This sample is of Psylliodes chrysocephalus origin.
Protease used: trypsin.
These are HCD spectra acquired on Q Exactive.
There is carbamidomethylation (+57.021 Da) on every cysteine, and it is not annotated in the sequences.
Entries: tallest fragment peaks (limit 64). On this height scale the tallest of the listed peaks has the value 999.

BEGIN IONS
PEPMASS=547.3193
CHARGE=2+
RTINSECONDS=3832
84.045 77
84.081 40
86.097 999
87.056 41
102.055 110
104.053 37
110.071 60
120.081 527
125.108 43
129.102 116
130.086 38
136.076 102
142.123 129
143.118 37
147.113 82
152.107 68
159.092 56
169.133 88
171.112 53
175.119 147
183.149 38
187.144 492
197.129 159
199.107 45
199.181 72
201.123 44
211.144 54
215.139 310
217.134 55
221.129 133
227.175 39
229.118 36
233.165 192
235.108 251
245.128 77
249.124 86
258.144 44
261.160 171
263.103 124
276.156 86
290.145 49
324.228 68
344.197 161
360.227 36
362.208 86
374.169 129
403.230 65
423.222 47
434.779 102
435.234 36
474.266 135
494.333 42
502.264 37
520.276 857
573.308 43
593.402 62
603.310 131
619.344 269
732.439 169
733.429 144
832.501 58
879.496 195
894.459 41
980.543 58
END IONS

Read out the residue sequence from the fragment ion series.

For the precursor at m/z 547.3193 in charge state 2+, the neutral mass is 1092.624 Da.

y-ion ladder, read starting at the C-terminus, from H2O plus a proton (19.018):
y1 147.113: +128.095 = K
y2 276.156: +129.043 = E
y3 423.222: +147.066 = F
y4 520.276: +97.054 = P
y5 619.344: +99.068 = V
y7 879.496: +260.152 = possibly F + L/I
y8 980.543: +101.047 = T
From the end of the y ladder to the whole peptide (MH+): 113.09 = L/I

b series, N-terminal end first, starting from the mass of a proton (1.007):
b2 215.139: +214.132 = possibly L/I + T
b3 362.208: +147.069 = F

The complement of y 619.344 lies 113.09 from b 362.208: L/I

The match is LTFLVPFEK (calculated mass 1092.622 Da). The ladders do not distinguish L from I.

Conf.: near certain
Matched peaks: y1+ (147.113), y2+ (276.156), y3+ (423.222), y4+ (520.276), y5+ (619.344), y7+ (879.496), y8+ (980.543), b2+ (215.139), b3+ (362.208), y1-H2O+ (129.102), y1-NH3+ (130.086), y2-H2O+ (258.144), y4-H2O+ (502.264), b2-H2O+ (197.129), b3-H2O+ (344.197), a2+ (187.144), int PF-CO (217.134), int TF-CO (221.129), int FL-CO (233.165), int PF (245.128), int TF (249.124), int FL (261.160), int FLV (360.227), int PFE (374.169), imm(E-H2O) (84.045), imm(K-NH3) (84.081), imm(L/I) (86.097), imm(E) (102.055), imm(F) (120.081)